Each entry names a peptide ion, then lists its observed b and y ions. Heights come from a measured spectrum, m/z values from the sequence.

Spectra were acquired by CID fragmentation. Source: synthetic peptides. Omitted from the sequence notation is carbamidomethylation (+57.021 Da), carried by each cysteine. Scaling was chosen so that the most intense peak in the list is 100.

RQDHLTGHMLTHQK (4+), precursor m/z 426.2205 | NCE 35
138.082	1	y3^3
138.089	1	y2^2
143.087	1	b2^2
147.113	6	y1
200.601	3	b3^2
206.619	3	y3^2
209.459	1	y5^3
217.450	8	b5^3
251.133	3	b6^3
253.139	1	y6^3
257.143	13	y4^2
269.130	38	b4^2
270.140	8	b7^3
275.171	12	y2
285.167	4	b2
313.685	8	y5^2
315.827	22	b8^3
325.672	22	b5^2
351.515	4	y9^3
359.507	32	b9^3
376.196	8	b6^2
379.205	36	y6^2
389.210	34	y10^3
397.201	22	b10^3
400.194	35	b3
412.230	17	y3
434.896	10	y11^3
447.734	9	y7^2
473.236	100	b8^2
473.238	100	y12^3
476.570	38	b12^3
513.278	79	y4
519.256	62	b13^3
526.769	70	y9^2
537.253	45	b4
538.756	49	b9^2
583.311	58	y10^2
595.298	9	b10^2
626.362	36	y5
645.822	9	b11^2
650.337	4	b5
651.840	4	y11^2
709.354	1	y12^2
714.352	10	b12^2
751.385	4	b6
757.403	10	y6
778.381	1	b13^2
808.406	7	b7
894.461	1	y7
945.465	1	b8
951.483	1	y8

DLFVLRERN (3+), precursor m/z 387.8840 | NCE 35
133.061	1	y1
145.085	1	y2^2
229.118	9	b2
287.656	2	y4^2
289.162	1	y2
344.198	4	y5^2
372.724	1	b6^2
376.187	6	b3
393.733	8	y6^2
418.204	1	y3
437.245	1	b7^2
467.267	100	y7^2
475.255	1	b4
515.296	1	b8^2
574.306	1	y4
588.339	1	b5
687.390	1	y5
786.458	1	y6

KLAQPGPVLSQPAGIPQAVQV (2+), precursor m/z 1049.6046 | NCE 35
313.223	1	b3
345.213	1	y3
416.250	1	y4
441.282	4	b4
496.300	1	b10^2
538.335	1	b5
544.309	1	y5
560.330	1	b11^2
595.356	1	b6
641.362	69	y6
644.375	1	b13^2
692.409	1	b7
729.427	1	b15^2
754.446	2	y7
777.954	1	b16^2
791.477	7	b8
811.467	3	y8
841.983	2	b17^2
877.502	12	b18^2
882.504	1	y9
904.561	10	b9
927.036	40	b19^2
979.557	28	y10
991.065	33	b20^2
991.594	33	b10
1107.616	3	y11
1119.652	28	b11
1194.648	5	y12
1216.705	2	b12
1287.742	9	b13
1307.732	4	y13
1344.763	3	b14
1406.800	1	y14
1457.848	100	b15
1503.853	1	y15
1554.900	1	b16
1560.874	1	y16
1657.927	12	y17
1682.959	2	b17
1753.996	1	b18
1785.986	1	y18
1853.064	3	b19
1857.023	1	y19
1970.107	1	y20

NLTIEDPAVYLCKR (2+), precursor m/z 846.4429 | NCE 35
303.214	1	y2
329.182	4	b3
442.266	2	b4
455.252	1	y7^2
463.245	4	y3
503.779	7	y8^2
561.292	4	y9^2
571.309	3	b5
576.329	6	y4
625.814	4	y10^2
682.356	9	y11^2
686.336	14	b6
732.879	32	y12^2
739.392	19	y5
759.387	1	b13^2
783.388	1	b7
789.421	5	y13^2
838.460	25	y6
854.425	1	b8
909.497	2	y7
953.494	5	b9
1006.550	100	y8
1116.557	2	b10
1121.577	23	y9
1229.641	1	b11
1250.620	25	y10
1363.704	10	y11
1389.672	1	b12
1464.752	5	y12
1517.767	1	b13

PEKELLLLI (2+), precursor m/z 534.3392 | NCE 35
227.103	16	b2
245.186	18	y2
299.166	1	b5^2
355.198	5	b3
355.708	5	b6^2
358.270	4	y3
412.250	24	b7^2
421.292	1	y7^2
468.792	100	b8^2
471.354	3	y4
484.240	4	b4
485.813	1	y8^2
584.438	1	y5
597.324	8	b5
710.408	27	b6
713.481	1	y6
823.492	59	b7
841.576	7	y7
936.576	11	b8
970.618	2	y8

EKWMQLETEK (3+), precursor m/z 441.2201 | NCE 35
147.113	4	y1
189.105	1	y3^2
253.626	5	y4^2
258.145	2	b2
276.155	3	y2
288.136	1	b4^2
310.169	17	y5^2
352.165	3	b5^2
374.198	17	y6^2
377.203	63	y3
439.718	1	y7^2
444.224	1	b3
473.229	1	b7^2
506.246	100	y4
532.758	8	y8^2
575.265	8	b4
588.274	2	b9^2
596.805	3	y9^2
619.330	82	y5
703.323	1	b5
747.388	7	y6
816.407	1	b6
945.450	1	b7

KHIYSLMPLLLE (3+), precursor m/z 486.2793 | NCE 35
148.060	6	y1
190.126	1	b3^2
261.145	8	y2
266.161	1	b2
315.174	1	b5^2
374.229	1	y3
379.245	1	b3
437.236	11	b7^2
485.763	1	b8^2
487.313	1	y4
542.305	3	b9^2
542.309	3	b4
584.365	2	y5
598.847	31	b10^2
629.341	1	b5
655.389	100	b11^2
715.406	1	y6
742.425	1	b6
873.465	1	b7
915.522	1	y8
970.518	1	b8
1083.602	1	b9
1196.686	1	b10

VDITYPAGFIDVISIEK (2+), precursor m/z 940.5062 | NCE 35
276.155	1	y2
328.187	1	b3
389.239	1	y3
429.234	1	b4
476.271	3	y4
532.305	1	y9^2
589.356	1	y5
592.298	10	b5
596.335	1	y11^2
644.861	4	y12^2
688.424	1	y6
689.350	1	b6
726.393	5	y13^2
760.388	1	b7
776.917	1	y14^2
803.451	2	y7
817.409	1	b8
833.459	2	y15^2
890.972	1	y16^2
916.535	3	y8
964.477	1	b9
1063.603	3	y9
1077.562	1	b10
1120.625	6	y10
1191.662	2	y11
1192.589	1	b11
1288.715	100	y12
1291.657	1	b12
1404.741	2	b13
1451.778	6	y13
1491.773	1	b14
1552.826	3	y14
1604.857	1	b15
1665.910	1	y15
1733.900	1	b16
1780.937	1	y16